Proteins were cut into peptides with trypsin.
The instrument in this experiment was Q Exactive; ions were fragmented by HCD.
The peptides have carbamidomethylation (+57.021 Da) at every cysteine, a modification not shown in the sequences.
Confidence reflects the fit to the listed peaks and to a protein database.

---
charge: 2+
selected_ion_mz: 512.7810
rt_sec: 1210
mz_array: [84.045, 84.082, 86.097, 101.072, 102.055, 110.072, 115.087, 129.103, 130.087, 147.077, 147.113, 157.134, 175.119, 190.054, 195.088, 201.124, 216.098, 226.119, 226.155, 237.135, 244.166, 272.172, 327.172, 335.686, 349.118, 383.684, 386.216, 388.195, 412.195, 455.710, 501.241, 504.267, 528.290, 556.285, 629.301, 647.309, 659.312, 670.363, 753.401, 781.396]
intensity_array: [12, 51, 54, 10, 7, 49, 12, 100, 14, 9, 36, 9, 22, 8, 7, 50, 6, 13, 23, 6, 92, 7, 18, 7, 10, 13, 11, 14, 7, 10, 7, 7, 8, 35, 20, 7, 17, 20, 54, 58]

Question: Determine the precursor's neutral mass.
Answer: Taking the proton mass 1.00728 off the m/z and then multiplying by 2 gives 1023.547 Da.

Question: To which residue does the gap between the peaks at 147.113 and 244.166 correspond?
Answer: The spacing of 97.053 matches proline (P), whose residue mass is 97.053.

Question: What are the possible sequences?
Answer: SSGRPAPQPK
P(correct): 99%
Competing matches: n/a

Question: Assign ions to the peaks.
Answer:
147.113	y1
244.166	y2
388.195	b4
556.285	b6
327.172	b7++
781.396	b8
129.103	y1-H2O
130.087	y1-NH3
226.155	y2-H2O
147.077	a2
528.290	a6
753.401	a8
504.267	parent-NH3++
84.045	Q-NH3 immonium
84.082	K-NH3 immonium
101.072	Q immonium

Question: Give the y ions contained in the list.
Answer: y1 and y2.

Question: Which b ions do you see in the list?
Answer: b4, b6, b7 and b8.

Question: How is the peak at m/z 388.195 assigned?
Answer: The identity of the m/z 388.195 peak is b4: the first 4 residues (SSGR), charge 1+.